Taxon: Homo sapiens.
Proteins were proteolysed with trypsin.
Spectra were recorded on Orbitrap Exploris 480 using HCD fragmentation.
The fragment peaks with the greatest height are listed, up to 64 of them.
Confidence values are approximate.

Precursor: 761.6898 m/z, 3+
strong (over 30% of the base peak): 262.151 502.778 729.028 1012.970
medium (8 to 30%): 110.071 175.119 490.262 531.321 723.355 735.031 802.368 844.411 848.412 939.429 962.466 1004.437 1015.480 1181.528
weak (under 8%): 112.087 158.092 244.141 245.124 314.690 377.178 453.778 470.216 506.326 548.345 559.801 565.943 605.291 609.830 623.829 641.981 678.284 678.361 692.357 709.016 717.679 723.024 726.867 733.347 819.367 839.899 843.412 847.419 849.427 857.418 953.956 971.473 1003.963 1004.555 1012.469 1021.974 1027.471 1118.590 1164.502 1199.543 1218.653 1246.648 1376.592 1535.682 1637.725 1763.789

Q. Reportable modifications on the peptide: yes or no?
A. Yes, a TMTpro tag on the N-terminus and phosphorylation on S10.

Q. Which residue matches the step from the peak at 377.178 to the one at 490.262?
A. A difference of 113.084 is observed; it matches leucine or isoleucine (L/I), residue mass 113.084.

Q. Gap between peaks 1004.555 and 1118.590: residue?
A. With a residue mass of 114.043, asparagine (N) matches the gap of 114.035.

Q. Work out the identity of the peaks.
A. 175.119 y1; 262.151 y2; 377.178 y3; 490.262 y4; 605.291 y5; 733.347 y6; 548.345 b2; 1004.555 b6; 502.778 b6 2+; 1118.590 b7; 559.801 b7 2+; 1246.648 b8; 623.829 b8 2+; 692.357 b9 2+; 158.092 y1-NH3; 244.141 y2-H2O; 245.124 y2-NH3; 802.368 y7-H3PO4; 939.429 y8-H3PO4; 470.216 y8-H3PO4 2+; 1181.528 y10-H3PO4; 1637.725 y14-H3PO4; 819.367 y14-H3PO4 2+; 531.321 b2-NH3; 314.690 b3-NH3 2+; 726.867 b10-H3PO4 2+; 848.412 b12-H3PO4 2+; 962.466 b14-H3PO4 2+; 1218.653 a8; 729.028 prec-H3PO4 3+; 110.071 immonium H; 112.087 immonium R-NH3

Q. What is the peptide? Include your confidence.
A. [TMTpro]-SRPPFDNQHS[Phospho]QDLDSR (very high)